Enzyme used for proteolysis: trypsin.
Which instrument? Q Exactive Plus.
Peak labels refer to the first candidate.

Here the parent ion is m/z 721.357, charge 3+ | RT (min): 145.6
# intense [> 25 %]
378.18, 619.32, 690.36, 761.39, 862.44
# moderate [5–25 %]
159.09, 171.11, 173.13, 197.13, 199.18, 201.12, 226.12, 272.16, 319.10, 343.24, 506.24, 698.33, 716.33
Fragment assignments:
| m/z | ion |
|---|---|
| 171.11 | b2 |
| 201.12 | y2-NH3 |
| 272.16 | SAL internal |
| 319.10 | C(+57.02)SA internal |
| 378.18 | y3 |
| 506.24 | y4 |
| 619.32 | y5 |
| 690.36 | y6 |
| 698.33 | b7-H2O |
| 716.33 | b7 |
| 761.39 | y7 |
| 862.44 | y8 |
Assignment: GINC(+57.02)SALLQDDITAAIQC(+57.02)AK (strong, 90%)
Modifications: carbamidomethylation on C4 and carbamidomethylation on C18
Formula: C89H152N26O32S2
Share of listed intensity explained: 82%
Measured neutral mass: 2161.049 Da
Peptide ends: one end was not made by the enzyme